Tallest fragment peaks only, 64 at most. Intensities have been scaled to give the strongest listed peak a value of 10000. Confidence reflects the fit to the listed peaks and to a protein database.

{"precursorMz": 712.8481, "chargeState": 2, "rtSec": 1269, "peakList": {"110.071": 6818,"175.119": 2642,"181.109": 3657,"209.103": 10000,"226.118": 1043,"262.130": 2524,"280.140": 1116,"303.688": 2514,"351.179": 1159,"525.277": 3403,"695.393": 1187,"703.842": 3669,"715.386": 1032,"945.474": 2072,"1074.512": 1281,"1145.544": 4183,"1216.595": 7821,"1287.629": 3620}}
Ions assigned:
- y1 +R, 175.119
- y7, 715.386
- y9 +TE, 945.474
- y10 +E, 1074.512
- y11 +A, 1145.544
- y12 +A, 1216.595
- y13 +A, 1287.629
- b2 +HA, 209.103
- b3 +A, 280.140
- b4 +A, 351.179
- b3-H2O, 262.130
- a2, 181.109
- precursor-H2O++, 703.842
- imm(H), 110.071
Proposed sequence: HAAAETEAQAAAQR
Match confidence: confident
Also possible: none
Modifications: none; Elemental formula: C57H93N21O22; Calculated monoisotopic mass: 1423.6804 Da; Mass error: +0.9 ppm; Explained intensity: 86%; Bond coverage: 7 of 13; Neutral mass: 1423.682 Da

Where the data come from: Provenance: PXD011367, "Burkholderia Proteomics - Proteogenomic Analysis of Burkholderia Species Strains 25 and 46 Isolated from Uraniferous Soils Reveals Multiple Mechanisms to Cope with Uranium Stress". Species sampled: Burkholderia sp. H5.7(2011). Protein cleavage by trypsin. Which instrument? Q Exactive.